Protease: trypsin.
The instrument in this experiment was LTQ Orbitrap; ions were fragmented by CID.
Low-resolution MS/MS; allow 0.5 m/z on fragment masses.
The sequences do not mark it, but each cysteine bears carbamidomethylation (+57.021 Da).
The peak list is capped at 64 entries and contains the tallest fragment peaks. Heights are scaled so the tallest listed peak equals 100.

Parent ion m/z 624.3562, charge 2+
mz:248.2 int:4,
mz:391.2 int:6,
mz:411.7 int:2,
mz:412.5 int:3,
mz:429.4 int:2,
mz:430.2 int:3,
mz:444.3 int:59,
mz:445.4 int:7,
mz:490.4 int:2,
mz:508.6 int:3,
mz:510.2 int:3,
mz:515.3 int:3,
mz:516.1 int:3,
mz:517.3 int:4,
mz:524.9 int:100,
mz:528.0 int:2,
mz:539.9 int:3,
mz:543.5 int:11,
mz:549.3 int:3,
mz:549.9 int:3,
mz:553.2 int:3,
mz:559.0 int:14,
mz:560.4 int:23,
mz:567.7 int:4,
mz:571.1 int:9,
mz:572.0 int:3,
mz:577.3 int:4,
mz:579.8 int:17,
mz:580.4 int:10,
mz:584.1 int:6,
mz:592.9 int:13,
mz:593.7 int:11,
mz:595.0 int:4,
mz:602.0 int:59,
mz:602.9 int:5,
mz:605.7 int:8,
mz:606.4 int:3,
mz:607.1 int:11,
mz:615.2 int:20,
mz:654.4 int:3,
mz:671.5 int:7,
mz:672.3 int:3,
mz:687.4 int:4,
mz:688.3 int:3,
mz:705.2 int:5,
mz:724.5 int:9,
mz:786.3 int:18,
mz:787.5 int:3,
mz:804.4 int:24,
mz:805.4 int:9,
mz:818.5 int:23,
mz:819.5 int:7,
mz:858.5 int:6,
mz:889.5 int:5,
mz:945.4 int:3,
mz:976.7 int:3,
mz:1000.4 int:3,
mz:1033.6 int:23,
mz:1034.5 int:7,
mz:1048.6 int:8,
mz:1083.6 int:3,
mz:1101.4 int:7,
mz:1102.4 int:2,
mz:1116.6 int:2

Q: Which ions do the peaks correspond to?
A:
248.2	y2
430.2	b5
444.3	y4
543.5	y5
577.3	b6
615.2	precursor-H2O++
654.4	y6-NH3
671.5	y6
672.3	y6 13C
687.4	b7-H2O
705.2	b7
786.3	b8-H2O
804.4	b8
805.4	b8 13C
818.5	y7
819.5	y7 13C
889.5	y8
976.7	y9
1000.4	b10
1033.6	y10
1034.5	y10 13C
1083.6	b11-H2O
1116.6	y11-H2O

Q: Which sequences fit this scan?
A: ITGSAFQVPVTK
Probability: 0.99

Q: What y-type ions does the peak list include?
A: y2, y4, y5, y6, y7, y8, y9 and y10.

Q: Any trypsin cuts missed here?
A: No missed cleavages.